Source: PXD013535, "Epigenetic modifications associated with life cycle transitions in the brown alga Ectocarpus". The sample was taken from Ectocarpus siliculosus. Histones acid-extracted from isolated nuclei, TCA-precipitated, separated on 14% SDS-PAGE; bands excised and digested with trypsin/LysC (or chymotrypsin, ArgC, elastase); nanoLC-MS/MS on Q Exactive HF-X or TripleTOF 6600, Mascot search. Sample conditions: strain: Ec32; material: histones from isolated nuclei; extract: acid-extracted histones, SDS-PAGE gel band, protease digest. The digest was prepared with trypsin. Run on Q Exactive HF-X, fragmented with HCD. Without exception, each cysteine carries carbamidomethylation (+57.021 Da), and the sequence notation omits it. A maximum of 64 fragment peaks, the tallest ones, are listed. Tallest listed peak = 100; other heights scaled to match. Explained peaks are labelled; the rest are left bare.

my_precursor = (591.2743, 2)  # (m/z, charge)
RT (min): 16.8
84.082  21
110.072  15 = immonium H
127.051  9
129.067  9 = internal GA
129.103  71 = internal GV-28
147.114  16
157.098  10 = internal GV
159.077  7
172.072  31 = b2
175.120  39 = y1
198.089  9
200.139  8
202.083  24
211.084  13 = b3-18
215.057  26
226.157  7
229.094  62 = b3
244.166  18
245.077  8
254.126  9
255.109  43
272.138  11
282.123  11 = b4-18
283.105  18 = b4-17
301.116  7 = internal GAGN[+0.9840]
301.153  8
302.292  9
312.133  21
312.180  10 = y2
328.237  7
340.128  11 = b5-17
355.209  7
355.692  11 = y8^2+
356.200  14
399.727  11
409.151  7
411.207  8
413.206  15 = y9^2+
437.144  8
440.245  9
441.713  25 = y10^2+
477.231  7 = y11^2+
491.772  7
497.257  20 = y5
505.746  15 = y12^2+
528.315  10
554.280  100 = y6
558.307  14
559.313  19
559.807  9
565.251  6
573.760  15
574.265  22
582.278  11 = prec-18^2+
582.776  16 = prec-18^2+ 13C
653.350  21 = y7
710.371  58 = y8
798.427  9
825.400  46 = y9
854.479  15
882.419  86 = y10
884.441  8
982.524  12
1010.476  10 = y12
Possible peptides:
1) GNGAGN[+0.9840]GVGGGAHR (99%)
Mods: deamidation on N6
Theoretical neutral mass: 1180.5333 Da
Precursor error: +0.6 ppm
Share of listed intensity explained: 61%
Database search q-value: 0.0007
Organism: Ectocarpus siliculosus
Measured neutral mass: 1180.534 Da
Residues the ladder does not order: G1-N2, G10-A12